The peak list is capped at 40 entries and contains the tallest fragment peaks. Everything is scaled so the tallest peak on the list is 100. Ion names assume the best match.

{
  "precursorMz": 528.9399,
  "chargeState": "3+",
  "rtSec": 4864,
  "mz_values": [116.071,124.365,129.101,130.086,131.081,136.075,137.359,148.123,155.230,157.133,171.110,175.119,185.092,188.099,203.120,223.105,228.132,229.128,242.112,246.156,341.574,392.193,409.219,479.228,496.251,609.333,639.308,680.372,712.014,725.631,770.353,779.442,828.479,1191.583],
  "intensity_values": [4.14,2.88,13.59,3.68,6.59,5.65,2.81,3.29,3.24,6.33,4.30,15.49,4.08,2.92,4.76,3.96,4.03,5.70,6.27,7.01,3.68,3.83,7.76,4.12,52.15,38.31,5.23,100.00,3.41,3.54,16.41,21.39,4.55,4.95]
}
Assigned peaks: {"175.119": "y1 +R", "246.156": "y2 +A", "409.219": "y3 +Y", "496.251": "y4 +S", "609.333": "y5 +L", "680.372": "y6 +A", "779.442": "y7 +V", "229.128": "y2-NH3", "392.193": "y3-NH3", "479.228": "y4-NH3", "242.112": "b3-H2O", "131.081": "a2", "228.132": "internal LN", "136.075": "immonium Y"}
Likeliest peptide: GTTTSLNMVALSYAR - 0.99
Mods: none
Calculated mass: 1583.7977 Da
Error: +0.1 ppm
Explained intensity: 73%
Bond coverage: 7 of 14
Measured neutral mass: 1583.798 Da
Stretches of unproven order: G1-M8

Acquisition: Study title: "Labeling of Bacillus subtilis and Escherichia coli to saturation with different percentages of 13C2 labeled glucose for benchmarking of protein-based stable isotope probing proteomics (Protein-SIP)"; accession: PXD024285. Organisms in this study: Escherichia coli and Bacillus subtilis subsp. subtilis 6051-HGW. Proteins were subjected to digestion with trypsin. Measured on Q Exactive Plus (HCD).